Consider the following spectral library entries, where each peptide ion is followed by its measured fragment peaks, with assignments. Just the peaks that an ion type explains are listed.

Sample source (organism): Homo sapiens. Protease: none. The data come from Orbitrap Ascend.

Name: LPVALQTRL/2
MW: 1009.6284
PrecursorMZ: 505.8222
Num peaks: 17
132.102 39 y1
157.133 72 internal AL-CO
169.134 176 internal PV-CO
183.149 110 a2
185.128 37 internal AL
197.129 104 internal PV
211.144 73 b2
268.166 82 internal PVA
310.213 29 b3
381.250 56 b4
389.251 35 y3
517.310 158 y4
630.394 214 y5
701.431 760 y6
800.500 552 y7
897.561 999 y8
1010.636 324 prec
Probability correct: 0.90
Lower-ranked matches: IPVAIRTQI - 0.10

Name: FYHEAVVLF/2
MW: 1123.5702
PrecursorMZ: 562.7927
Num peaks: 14
120.081 613 imm. F
136.076 256 imm. Y
166.086 372 y1
279.171 236 y2
437.215 50 internal HEAV
448.199 101 b3
577.240 132 b4
648.277 323 b5
719.355 144 a6
747.346 784 b6
818.419 135 a7
828.407 49 b7-H2O
846.415 999 b7
959.498 239 b8
Probability correct: 0.99

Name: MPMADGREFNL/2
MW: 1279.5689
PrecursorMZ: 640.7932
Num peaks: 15
120.081 42 imm. F
201.106 163 a2
229.101 78 b2
360.141 92 b3
415.165 21 internal PMAD
431.181 21 b4
546.206 19 b5
566.759 24 y10-NH3²⁺
632.278 24 prec-NH3²⁺
735.379 218 y6
850.406 239 y7
921.446 428 y8
1052.484 576 y9
1149.536 999 y10
1280.576 379 prec
Probability correct: 0.99

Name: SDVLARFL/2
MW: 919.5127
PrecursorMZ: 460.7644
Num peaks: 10
120.081 670 imm. F
132.102 121 y1
175.071 104 a2
203.066 134 b2
302.135 95 b3
435.272 64 y3
506.308 688 y4
619.393 999 y5
718.461 454 y6
789.425 61 b7
Probability correct: 0.99

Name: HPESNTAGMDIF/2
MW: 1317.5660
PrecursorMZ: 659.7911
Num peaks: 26
120.081 100 imm. F
161.074 26 internal GM-CO
166.086 81 y1
189.069 25 internal GM
201.124 113 internal DI-CO
229.119 27 internal DI
235.119 57 b2
247.075 47 internal MD
279.170 33 y2
304.096 138 internal GMD
346.150 52 b3-H2O
360.160 37 b7-H2O²⁺
375.134 45 internal AGMD
511.706 27 b10-H2O²⁺
565.239 22 b5
648.274 52 b6-H2O
666.285 83 b6
719.312 76 b7-H2O
737.324 184 b7
776.334 82 b8-H2O
794.345 350 b8
907.371 31 b9-H2O
925.387 99 b9
1022.401 455 b10-H2O
1040.412 999 b10
1153.495 75 b11
Probability correct: 0.99